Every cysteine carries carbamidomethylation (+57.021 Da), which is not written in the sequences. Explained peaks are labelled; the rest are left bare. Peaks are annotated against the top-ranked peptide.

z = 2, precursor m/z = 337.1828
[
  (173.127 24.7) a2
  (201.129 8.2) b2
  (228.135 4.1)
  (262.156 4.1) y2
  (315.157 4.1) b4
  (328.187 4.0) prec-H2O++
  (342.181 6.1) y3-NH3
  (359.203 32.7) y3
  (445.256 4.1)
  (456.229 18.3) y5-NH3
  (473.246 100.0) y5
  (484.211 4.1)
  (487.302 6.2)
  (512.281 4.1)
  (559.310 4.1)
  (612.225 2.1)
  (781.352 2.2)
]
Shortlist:
#1 TVGGPSR [60%]
#2 GGSLPSR [25%]
The evidence is split between these peptides.
Neutral mass: 672.351 Da

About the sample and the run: The enzyme used for digestion was trypsin.